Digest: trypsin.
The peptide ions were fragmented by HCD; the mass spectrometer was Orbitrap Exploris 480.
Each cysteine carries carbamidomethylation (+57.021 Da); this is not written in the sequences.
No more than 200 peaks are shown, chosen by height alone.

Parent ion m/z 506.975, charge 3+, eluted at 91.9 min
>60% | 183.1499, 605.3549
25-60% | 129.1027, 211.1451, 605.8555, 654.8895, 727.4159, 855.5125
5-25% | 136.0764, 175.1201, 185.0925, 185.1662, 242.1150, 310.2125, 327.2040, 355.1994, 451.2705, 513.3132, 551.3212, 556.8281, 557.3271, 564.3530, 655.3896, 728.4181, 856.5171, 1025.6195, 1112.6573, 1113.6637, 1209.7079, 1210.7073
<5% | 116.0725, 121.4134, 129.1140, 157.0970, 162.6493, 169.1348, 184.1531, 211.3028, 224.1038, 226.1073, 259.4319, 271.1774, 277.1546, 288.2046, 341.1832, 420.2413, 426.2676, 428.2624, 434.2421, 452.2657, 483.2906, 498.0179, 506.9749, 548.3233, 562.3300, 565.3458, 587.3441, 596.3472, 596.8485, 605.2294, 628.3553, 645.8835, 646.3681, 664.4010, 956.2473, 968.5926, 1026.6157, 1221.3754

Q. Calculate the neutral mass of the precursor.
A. Neutral mass = 3 × (m/z − 1.00728) = 1517.903 Da.

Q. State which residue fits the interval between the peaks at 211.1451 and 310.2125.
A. Delta = 99.0674; match: valine (V) (residue mass 99.0684).

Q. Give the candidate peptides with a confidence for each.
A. PIVPSGIKYLYLR (99%)

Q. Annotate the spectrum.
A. imm. R at 129.1140 | imm. Y at 136.0764 | internal PS-CO at 157.0970 | y1 at 175.1201 | a2 at 183.1499 | a2 13C at 184.1531 | internal PS at 185.0925 | b2 at 211.1451 | internal PSG-H2O at 224.1038 | internal PSG at 242.1150 | y2-NH3 at 271.1774 | internal YL at 277.1546 | y2 at 288.2046 | b3 at 310.2125 | internal VPSG at 341.1832 | internal PSGI at 355.1994 | y6(2+) at 428.2624 | y3-NH3 at 434.2421 | y3 at 451.2705 | p(3+) at 506.9749 | y8(2+) at 513.3132 | b6 at 551.3212 | y9(2+) at 556.8281 | y9(2+) 13C at 557.3271 | y4 at 564.3530 | y10-H2O(2+) at 596.3472 | y10-H2O(2+) 13C at 596.8485 | y10(2+) at 605.3549 | y10(2+) 13C at 605.8555 | y11-H2O(2+) at 645.8835 | y11(2+) at 654.8895 | y11(2+) 13C at 655.3896 | b7 at 664.4010 | y5 at 727.4159 | y5 13C at 728.4181 | y6 at 855.5125 | y6 13C at 856.5171 | y7 at 968.5926 | y8 at 1025.6195 | y8 13C at 1026.6157 | y9 at 1112.6573 | y9 13C at 1113.6637 | y10 at 1209.7079 | y10 13C at 1210.7073